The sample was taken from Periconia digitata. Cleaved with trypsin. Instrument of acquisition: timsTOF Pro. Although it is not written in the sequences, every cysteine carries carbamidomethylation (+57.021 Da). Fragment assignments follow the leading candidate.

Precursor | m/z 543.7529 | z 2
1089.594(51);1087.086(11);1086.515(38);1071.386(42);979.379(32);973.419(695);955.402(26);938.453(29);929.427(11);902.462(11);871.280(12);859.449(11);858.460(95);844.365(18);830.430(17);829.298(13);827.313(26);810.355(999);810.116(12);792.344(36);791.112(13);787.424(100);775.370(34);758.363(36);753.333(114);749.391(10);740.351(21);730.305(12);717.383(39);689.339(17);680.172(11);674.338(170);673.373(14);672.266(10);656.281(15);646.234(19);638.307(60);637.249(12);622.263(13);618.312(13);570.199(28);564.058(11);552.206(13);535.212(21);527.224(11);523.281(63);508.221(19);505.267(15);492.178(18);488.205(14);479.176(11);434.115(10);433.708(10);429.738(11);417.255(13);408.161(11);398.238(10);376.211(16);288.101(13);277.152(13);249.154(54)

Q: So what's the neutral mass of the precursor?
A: That works out to 1085.491 Da: (m/z − 1.00728) × 2.

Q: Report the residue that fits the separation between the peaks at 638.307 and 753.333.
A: Subtraction gives 115.026, which matches the residue mass of aspartate (D) (115.027).

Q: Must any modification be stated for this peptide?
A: Nope.

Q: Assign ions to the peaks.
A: 376.211 [y3 +TQK], 523.281 [y4 +F], 638.307 [y5 +D], 753.333 [y6 +D], 810.355 [y7 +G], 973.419 [y8 +Y], 277.152 [b2 +IY], 505.267 [y4-H2O], 792.344 [y7-H2O], 955.402 [y8-H2O], 249.154 [a2], 479.176 [internal-DDFT]

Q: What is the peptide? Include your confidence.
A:
* IYGDDFTQK (high, 99%)